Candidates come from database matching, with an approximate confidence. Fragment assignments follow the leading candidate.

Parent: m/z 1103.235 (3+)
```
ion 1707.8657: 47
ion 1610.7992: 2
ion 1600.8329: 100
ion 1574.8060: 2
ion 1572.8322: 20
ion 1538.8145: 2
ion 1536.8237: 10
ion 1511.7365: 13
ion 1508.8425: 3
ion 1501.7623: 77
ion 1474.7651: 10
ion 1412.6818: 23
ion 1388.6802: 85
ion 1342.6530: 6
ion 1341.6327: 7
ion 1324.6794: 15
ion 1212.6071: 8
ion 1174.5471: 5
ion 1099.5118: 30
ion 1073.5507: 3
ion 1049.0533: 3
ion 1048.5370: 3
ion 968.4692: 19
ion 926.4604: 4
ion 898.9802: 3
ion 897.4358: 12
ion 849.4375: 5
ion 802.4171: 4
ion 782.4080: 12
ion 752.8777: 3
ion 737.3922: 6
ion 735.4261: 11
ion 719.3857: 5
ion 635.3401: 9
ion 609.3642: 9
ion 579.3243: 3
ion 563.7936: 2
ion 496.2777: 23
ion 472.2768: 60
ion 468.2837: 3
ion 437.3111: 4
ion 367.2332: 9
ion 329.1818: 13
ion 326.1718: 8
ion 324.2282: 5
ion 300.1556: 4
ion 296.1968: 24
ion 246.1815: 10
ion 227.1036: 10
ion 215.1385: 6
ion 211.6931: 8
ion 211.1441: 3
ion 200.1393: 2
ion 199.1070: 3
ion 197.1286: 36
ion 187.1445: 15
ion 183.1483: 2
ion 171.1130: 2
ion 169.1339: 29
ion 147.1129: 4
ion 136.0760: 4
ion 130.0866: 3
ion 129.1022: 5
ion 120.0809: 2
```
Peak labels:
| m/z | ion |
|---|---|
| 120.0809 | F immonium |
| 129.1022 | y1-H2O |
| 130.0866 | y1-NH3 |
| 136.0760 | Y immonium |
| 147.1129 | y1 |
| 171.1130 | int(VA) |
| 187.1445 | a2 |
| 197.1286 | b2-H2O |
| 199.1070 | int(PE-CO) |
| 215.1385 | b2 |
| 227.1036 | int(PE) |
| 246.1815 | y2 |
| 296.1968 | int(VPV) |
| 300.1556 | int(VAE) |
| 326.1718 | int(PEV) |
| 329.1818 | b3 |
| 367.2332 | int(PVVA) |
| 472.2768 | y4 |
| 496.2777 | int(PVVAE) |
| 563.7936 | b9^2 |
| 579.3243 | b5 |
| 609.3642 | int(PVVAEI) |
| 635.3401 | y5 |
| 735.4261 | b6 |
| 782.4080 | y6 |
| 849.4375 | b14^2 |
| 897.4358 | y7 |
| 898.9802 | b15^2 |
| 968.4692 | y8 |
| 1099.5118 | y9 |
| 1212.6071 | y10 |
| 1324.6794 | b11-CH4SO |
| 1341.6327 | y11 |
| 1388.6802 | b11 |
| 1412.6818 | y12 |
| 1501.7623 | b12 |
| 1511.7365 | y13 |
| 1536.8237 | b13-CH4SO |
| 1572.8322 | a13 |
| 1600.8329 | b13 |
| 1610.7992 | y14 |
| 1707.8657 | y15 |
Likeliest peptide: TINIHRPFM[+15.9949]FDLVPVVAEIMADFYPEVK
Confidence: near certain
Lower-ranked matches: none found
PTMs: oxidation on M9; Chemical formula: C155H235N35O41S2; Calculated monoisotopic mass: 3306.6821 Da; Matched intensity: 87%; Cleavages seen: 21 of 27; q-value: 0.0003; Protein match: Alanine--tRNA ligase (alaS, O34526); Measured neutral mass: 3306.683 Da; Stretches of unproven order: T1-I2, I4-H5, P7-M9, F10-D11, P25-E26

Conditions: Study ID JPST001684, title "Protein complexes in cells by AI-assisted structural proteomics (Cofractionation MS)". The biological material was derived from Bacillus subtilis subsp. subtilis str. 168. Recorded for this sample: strain: 168. Proteins were subjected to digestion with trypsin. Recorded on Q Exactive.